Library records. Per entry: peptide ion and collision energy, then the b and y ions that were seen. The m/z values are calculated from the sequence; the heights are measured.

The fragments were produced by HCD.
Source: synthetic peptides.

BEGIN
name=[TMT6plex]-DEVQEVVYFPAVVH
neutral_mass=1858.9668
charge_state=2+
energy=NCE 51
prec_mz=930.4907
  156.077	100 (y(1))
  255.145	12 (y(2))
  345.197	33 (b(1))
  474.240	61 (b(2))
  573.308	44 (b(3))
  701.367	44 (b(4))
  830.409	70 (b(5))
  929.478	20 (b(6))
  1028.546	6 (b(7))
END

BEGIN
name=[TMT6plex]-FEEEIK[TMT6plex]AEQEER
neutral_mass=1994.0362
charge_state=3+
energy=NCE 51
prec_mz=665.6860
  175.119	100 (y(1))
  304.162	56 (y(2))
  377.239	32 (b(1))
  433.204	6 (y(3))
  506.281	38 (b(2))
  561.263	15 (y(4))
  617.858	10 (b(6)²⁺)
  635.324	37 (b(3))
  653.376	2 (b(7)²⁺)
  690.305	5 (y(5))
  717.898	1 (b(8)²⁺)
  761.342	9 (y(6))
  764.366	48 (b(4))
  877.450	10 (b(5))
END

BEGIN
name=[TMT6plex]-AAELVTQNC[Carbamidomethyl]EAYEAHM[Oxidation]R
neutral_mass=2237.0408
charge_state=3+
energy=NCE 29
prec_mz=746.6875
  175.119	6 (y(1))
  230.110	14 (y(3)²⁺)
  322.154	4 (y(2))
  447.200	5 (y(7)²⁺)
  459.213	8 (y(3))
  501.287	19 (b(3))
  530.250	19 (y(4))
  614.371	55 (b(4))
  648.758	7 (y(10)²⁺)
  659.293	21 (y(5))
  713.440	100 (b(5))
  763.312	15 (y(12)²⁺)
  814.487	27 (b(6))
  822.356	23 (y(6))
  893.393	32 (y(7))
  942.546	21 (b(7))
  1022.436	15 (y(8))
  1182.467	16 (y(9))
  1296.510	18 (y(10))
END

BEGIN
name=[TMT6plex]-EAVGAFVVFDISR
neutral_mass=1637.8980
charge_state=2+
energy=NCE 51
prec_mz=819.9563
  175.119	69 (y(1))
  262.151	17 (y(2))
  359.213	100 (b(1))
  375.235	36 (y(3))
  418.237	5 (y(7)²⁺)
  430.250	64 (b(2))
  490.262	4 (y(4))
  529.318	27 (b(3))
  586.340	73 (b(4))
  637.330	2 (y(5))
  657.377	76 (b(5))
  736.399	2 (y(6))
  804.445	31 (b(6))
  903.514	6 (b(7))
END

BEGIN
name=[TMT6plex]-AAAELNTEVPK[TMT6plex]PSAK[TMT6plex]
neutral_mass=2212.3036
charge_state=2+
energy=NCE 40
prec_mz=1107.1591
  301.207	47 (b(1))
  372.244	49 (b(2))
  376.276	27 (y(1))
  443.282	44 (b(3))
  447.313	12 (y(2))
  534.345	6 (y(3))
  572.324	91 (b(4))
  592.892	5 (y(7)²⁺)
  631.398	100 (y(4))
  657.413	8 (y(8)²⁺)
  685.408	33 (b(5))
  707.937	2 (y(9)²⁺)
  791.964	6 (b(11)²⁺)
  799.451	33 (b(6))
  900.499	19 (b(7))
  988.656	12 (y(5))
  1029.541	63 (b(8))
  1085.708	85 (y(6))
  1128.610	28 (b(9))
  1184.777	12 (y(7))
  1414.867	5 (y(9))
END

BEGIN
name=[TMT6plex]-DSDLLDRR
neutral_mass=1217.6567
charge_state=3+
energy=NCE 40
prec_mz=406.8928
  166.114	59 (y(2)²⁺)
  175.119	64 (y(1))
  223.627	4 (y(3)²⁺)
  280.169	6 (y(4)²⁺)
  331.220	7 (y(2))
  336.711	25 (y(5)²⁺)
  345.197	20 (b(1))
  394.225	1 (y(6)²⁺)
  432.229	21 (b(2))
  437.741	7 (y(7)²⁺)
  446.247	3 (y(3))
  547.256	100 (b(3))
  559.331	1 (y(4))
  660.340	9 (b(4))
  773.424	1 (b(5))
  888.451	2 (b(6))
END

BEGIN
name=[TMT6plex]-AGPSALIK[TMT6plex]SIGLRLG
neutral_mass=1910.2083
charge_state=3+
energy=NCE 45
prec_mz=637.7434
  189.123	16 (y(2))
  301.207	79 (b(1))
  345.224	17 (y(3))
  358.229	62 (b(2))
  458.309	12 (y(4))
  515.330	42 (y(5))
  536.856	12 (y(8)²⁺)
  542.314	39 (b(4))
  598.892	54 (b(8)²⁺)
  613.351	100 (b(5))
  642.408	54 (b(9)²⁺)
  685.458	16 (y(11)²⁺)
  715.446	53 (y(7))
  726.435	71 (b(6))
  727.461	62 (b(11)²⁺)
  777.501	21 (y(13)²⁺)
  806.011	26 (y(14)²⁺)
  839.519	38 (b(7))
  1072.704	17 (y(8))
  1185.788	17 (y(9))
  1298.872	13 (y(10))
  1369.909	15 (y(11))
  1453.914	12 (b(11))
  1456.941	14 (y(12))
END